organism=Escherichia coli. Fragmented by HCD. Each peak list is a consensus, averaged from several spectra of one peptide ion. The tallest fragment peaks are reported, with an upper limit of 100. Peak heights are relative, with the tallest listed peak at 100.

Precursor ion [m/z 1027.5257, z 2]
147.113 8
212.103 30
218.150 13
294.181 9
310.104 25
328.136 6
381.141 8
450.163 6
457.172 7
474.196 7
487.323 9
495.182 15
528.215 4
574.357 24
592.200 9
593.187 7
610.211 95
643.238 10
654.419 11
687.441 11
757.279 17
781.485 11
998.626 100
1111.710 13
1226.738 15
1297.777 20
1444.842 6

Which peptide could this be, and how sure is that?
E(-18.01)GDPNDFADIPTLLSGLVAK
Confidence: confident, 99%

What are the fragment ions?
y10 = 998.63 | b6 = 610.21 | PN internal = 212.10 | y6 = 574.36 | y13 = 1297.78 | b7 = 757.28 | y12 = 1226.74 | b5 = 495.18 | y11 = 1111.71 | y2 = 218.15 | y7 = 687.44 | b6-H2O = 592.20 | y5 = 487.32 | b4 = 381.14 | y1 = 147.11 | b6-NH3 = 593.19 | PNDF internal = 474.20 | y14 = 1444.84

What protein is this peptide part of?
Putative carboxymethylenebutenolidase (ysgA, P56262), residues 95 to 114.

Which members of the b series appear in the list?
b4, b5, b6 and b7.